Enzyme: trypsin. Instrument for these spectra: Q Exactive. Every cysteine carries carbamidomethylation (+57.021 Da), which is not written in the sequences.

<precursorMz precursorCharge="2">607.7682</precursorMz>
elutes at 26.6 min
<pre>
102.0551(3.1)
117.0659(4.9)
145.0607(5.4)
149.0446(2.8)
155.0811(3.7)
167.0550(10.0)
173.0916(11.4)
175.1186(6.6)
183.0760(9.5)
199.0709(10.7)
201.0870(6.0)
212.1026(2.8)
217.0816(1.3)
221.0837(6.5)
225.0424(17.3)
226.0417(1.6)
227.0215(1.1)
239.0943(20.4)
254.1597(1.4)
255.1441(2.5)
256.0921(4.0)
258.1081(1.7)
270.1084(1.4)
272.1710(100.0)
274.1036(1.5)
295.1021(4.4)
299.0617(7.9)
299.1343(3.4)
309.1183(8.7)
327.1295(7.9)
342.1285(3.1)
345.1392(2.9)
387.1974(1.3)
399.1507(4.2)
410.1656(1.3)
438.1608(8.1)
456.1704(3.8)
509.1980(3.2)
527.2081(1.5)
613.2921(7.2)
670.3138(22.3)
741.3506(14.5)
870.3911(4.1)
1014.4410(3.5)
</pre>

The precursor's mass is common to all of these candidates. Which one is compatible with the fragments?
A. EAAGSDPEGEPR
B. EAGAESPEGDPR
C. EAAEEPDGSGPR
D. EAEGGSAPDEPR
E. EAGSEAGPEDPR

Result: E, EAGSEAGPEDPR.

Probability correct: 0.99
Interpreted peaks:
| m/z | ion |
|---|---|
| 175.1186 | y1 |
| 272.1710 | y2 |
| 387.1974 | y3 |
| 613.2921 | y5 |
| 670.3138 | y6 |
| 741.3506 | y7 |
| 870.3911 | y8 |
| 1014.4410 | y10 |
| 201.0870 | b2 |
| 258.1081 | b3 |
| 345.1392 | b4 |
| 254.1597 | y2-H2O |
| 255.1441 | y2-NH3 |
| 183.0760 | b2-H2O |
| 327.1295 | b4-H2O |
| 456.1704 | b5-H2O |
| 527.2081 | b6-H2O |
| 102.0551 | a1 |
| 173.0916 | a2 |
| 117.0659 | internal GS-CO |
| 145.0607 | internal GS |
| 155.0811 | internal GP |
| 199.0709 | internal SE-H2O |
| 217.0816 | internal SE |
| 256.0921 | internal GSE-H2O |
| 274.1036 | internal GSE |
| 342.1285 | internal PED |
| 399.1507 | internal GPED |